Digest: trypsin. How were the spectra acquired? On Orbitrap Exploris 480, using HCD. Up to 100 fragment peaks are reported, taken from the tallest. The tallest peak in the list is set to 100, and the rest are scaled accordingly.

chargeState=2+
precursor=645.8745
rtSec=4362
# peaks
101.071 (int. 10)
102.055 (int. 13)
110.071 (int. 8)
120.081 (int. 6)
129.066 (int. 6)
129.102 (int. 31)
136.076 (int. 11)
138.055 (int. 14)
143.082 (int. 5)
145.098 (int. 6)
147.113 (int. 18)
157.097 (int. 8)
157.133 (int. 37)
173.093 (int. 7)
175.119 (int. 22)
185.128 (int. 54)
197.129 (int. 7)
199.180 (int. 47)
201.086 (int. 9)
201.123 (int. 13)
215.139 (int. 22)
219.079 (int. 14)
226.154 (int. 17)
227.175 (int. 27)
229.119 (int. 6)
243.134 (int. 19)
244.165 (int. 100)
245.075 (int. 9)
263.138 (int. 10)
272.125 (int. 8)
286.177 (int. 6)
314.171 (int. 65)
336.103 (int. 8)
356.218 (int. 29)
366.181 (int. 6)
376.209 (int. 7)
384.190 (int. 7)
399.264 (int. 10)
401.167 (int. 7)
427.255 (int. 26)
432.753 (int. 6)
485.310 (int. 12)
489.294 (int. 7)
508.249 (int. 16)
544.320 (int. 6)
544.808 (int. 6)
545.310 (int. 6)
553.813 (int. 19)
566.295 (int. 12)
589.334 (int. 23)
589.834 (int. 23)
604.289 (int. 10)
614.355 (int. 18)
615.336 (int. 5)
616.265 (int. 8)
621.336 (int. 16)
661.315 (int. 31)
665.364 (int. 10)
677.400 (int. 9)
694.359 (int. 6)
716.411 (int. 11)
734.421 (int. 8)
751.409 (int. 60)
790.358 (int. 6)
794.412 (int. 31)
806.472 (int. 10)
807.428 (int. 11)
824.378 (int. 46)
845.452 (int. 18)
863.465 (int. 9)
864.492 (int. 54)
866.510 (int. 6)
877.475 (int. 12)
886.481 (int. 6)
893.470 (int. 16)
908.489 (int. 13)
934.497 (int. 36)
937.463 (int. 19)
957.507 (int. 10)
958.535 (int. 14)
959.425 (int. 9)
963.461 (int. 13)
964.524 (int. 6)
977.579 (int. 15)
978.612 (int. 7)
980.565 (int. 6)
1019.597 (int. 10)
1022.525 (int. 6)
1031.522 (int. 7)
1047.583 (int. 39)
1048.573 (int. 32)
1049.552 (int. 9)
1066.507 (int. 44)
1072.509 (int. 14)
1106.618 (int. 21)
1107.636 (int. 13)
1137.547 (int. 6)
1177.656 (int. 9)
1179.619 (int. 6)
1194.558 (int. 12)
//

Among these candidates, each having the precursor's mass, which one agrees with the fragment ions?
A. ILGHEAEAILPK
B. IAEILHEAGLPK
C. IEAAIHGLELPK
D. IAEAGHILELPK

Candidate B: IAEILHEAGLPK.

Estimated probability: 99%
Explained peaks:
mz,ion
147.113,y1 +K
244.165,y2 +P
485.310,y5 +AGL
614.355,y6 +E
751.409,y7 +H
376.209,y7^2
864.492,y8 +L
432.753,y8^2
977.579,y9 +I
489.294,y9^2
1106.618,y10 +E
553.813,y10^2
1177.656,y11 +A
589.334,y11^2
185.128,b2 +IA
314.171,b3 +E
427.255,b4 +I
677.400,b6 +LH
877.475,b8 +EA
934.497,b9 +G
1047.583,b10 +L
129.102,y1-H2O
226.154,y2-H2O
544.808,y10-H2O^2
157.133,a2
286.177,a3
101.071,internal AG-CO
129.066,internal AG
173.093,internal AE-CO
201.086,internal AE
215.139,internal EI-CO
243.134,internal EI
102.055,imm. E
110.071,imm. H
545.310,y10-H2O^2 13C
589.834,y11^2 13C
Apparently also in the isolation window: IIEIYGPESSGK [z=2] - b2 227.175, b3 356.218, y7 661.315, y8 824.378, y9 937.463, y10 1066.507